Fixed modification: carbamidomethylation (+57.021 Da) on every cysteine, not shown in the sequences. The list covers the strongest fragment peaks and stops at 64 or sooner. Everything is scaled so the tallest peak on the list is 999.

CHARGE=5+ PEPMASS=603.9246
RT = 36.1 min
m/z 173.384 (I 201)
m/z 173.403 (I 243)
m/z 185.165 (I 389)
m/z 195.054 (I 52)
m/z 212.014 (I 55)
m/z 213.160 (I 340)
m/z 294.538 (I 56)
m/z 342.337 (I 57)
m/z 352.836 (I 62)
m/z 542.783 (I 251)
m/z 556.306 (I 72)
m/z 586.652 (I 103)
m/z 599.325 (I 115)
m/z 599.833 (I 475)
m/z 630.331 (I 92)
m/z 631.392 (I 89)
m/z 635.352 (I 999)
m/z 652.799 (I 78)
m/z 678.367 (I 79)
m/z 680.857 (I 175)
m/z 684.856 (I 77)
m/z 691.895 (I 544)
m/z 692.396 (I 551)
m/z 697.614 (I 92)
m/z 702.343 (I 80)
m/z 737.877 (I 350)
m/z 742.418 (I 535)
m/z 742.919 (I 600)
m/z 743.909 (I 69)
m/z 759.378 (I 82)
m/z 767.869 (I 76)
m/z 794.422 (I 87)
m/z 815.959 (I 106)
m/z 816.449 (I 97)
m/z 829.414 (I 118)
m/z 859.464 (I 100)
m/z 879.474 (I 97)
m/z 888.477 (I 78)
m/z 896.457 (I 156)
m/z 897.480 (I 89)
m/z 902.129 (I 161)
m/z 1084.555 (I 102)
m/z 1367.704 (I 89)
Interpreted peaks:
185.165: a2
213.160: b2
556.306: y10^2
599.833: y11^2
631.392: y6
635.352: y12^2
691.895: y13^2
692.396: y13^2 M+1
742.418: y14^2
742.919: y14^2 M+1
815.959: y15^2
829.414: b24^3
859.464: y16^2
879.474: y8-H2O
897.480: y8
902.129: y26^3
1367.704: b14-H2O
Leading candidate: VLVGAYDHTIATGSFTLASTLHETVAGRK 0.90
Modified residues: none | Chemical formula: C134H215N37O42 | Precursor error: +1.4 ppm | Intensity explained: 64% | Backbone bonds with an ion: 12 of 28 | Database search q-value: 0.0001 | Organism: Ferrimicrobium acidiphilum | Observed mass: 3014.587 Da | Order taken from the database: V1-L2, G4-G13, T20-L21, H22-E23, V25-K29

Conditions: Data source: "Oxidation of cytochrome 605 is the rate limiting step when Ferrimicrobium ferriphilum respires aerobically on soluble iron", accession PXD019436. Organism(s): Ferrimicrobium acidiphilum DSM 19497. Recorded for this sample: run type: fraction series; strain: DSM 19497; material: cells; fraction: basic reverse phase fraction 06. Protease used: trypsin. Instrument used: Orbitrap Fusion. Fragmentation used: HCD.